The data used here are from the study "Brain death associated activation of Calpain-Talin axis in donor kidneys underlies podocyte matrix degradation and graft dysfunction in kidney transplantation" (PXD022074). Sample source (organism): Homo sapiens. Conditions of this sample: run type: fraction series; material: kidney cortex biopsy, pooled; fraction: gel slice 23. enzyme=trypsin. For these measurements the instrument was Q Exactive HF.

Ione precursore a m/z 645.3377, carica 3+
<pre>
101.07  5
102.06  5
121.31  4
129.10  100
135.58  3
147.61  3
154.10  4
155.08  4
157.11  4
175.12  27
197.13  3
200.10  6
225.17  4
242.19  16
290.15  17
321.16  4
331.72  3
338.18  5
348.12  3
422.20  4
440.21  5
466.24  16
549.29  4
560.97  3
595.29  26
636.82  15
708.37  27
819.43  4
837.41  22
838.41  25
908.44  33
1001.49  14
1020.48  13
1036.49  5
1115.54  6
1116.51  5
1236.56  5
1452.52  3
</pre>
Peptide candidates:
  LKQAKEEAQAEIEQYR	0.98
PTMs: none
Chemical formula: C83H136N24O29
Precursor mass error: +0.4 ppm
Intensity explained: 44%
Cleavages seen: 9 of 15
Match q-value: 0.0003
From protein: V-type proton ATPase subunit G 1 (ATP6V1G1, O75348)
Position in protein: 33-48
Precursor neutral mass: 1932.991 Da
Residues whose order the peaks leave open: L1-K2, Q3-A8
Assignments:
<pre>
101.07  5 imm. Q
102.06  5 imm. E
121.31  4 ?
129.10  100 ?
135.58  3 ?
147.61  3 ?
154.10  4 ?
155.08  4 ?
157.11  4 y1-H2O
175.12  27 y1
197.13  3 ?
200.10  6 int QA
225.17  4 ?
242.19  16 b2
290.15  17 ?
321.16  4 y2-NH3
331.72  3 ?
338.18  5 y2
348.12  3 ?
422.20  4 ?
440.21  5 ?
466.24  16 y3
549.29  4 ?
560.97  3 ?
595.29  26 y4
636.82  15 ?
708.37  27 y5
819.43  4 ?
837.41  22 y6
838.41  25 ?
908.44  33 y7
1001.49  14 ?
1020.48  13 ?
1036.49  5 y8
1115.54  6 ?
1116.51  5 ?
1236.56  5 ?
1452.52  3 ?
</pre>